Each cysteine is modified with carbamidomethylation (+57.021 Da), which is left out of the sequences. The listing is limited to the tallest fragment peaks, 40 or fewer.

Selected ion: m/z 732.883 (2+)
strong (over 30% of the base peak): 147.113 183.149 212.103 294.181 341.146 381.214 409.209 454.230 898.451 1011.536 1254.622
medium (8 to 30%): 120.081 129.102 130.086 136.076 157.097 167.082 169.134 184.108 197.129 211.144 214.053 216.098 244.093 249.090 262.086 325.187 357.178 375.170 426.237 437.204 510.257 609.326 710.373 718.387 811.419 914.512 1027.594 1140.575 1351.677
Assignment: LPNEISTTVESFK
Reliability: 99%
Mods: none; Formula: C65H105N15O23; Theoretical neutral mass: 1463.7508 Da; Backbone bonds with an ion: 12 of 12; Precursor neutral mass: 1463.751 Da; Stretches of unproven order: none
Identified fragments: [(147.113, "y1"), (294.181, "y2"), (381.214, "y3"), (510.257, "y4"), (609.326, "y5"), (710.373, "y6"), (811.419, "y7"), (898.451, "y8"), (1011.536, "y9"), (1140.575, "y10"), (1254.622, "y11"), (1351.677, "y12"), (211.144, "b2"), (325.187, "b3"), (454.230, "b4"), (129.102, "y1-H2O"), (130.086, "y1-NH3"), (437.204, "b4-NH3"), (183.149, "a2"), (426.237, "a4"), (184.108, "internal-PN-CO"), (212.103, "internal-PN"), (216.098, "internal-NE-CO"), (244.093, "internal-NE"), (341.146, "internal-PNE"), (357.178, "internal-NEI"), (120.081, "immonium F")]

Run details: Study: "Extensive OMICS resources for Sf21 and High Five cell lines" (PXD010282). Species listed for the study: Spodoptera frugiperda and Trichoplusia ni. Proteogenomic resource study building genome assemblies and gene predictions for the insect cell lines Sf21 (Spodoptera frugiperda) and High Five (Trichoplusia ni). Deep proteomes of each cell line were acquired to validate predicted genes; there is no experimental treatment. Sample conditions: strain: Sf21; material: cells; extract: tryptic peptides, high pH reversed-phase prefractionated; method: MaxQuant Andromeda peak list, HCD FTMS. The digestion used trypsin. These are deconvoluted peaks, so an ion of higher charge, the precursor included, can appear at its 1+ m/z.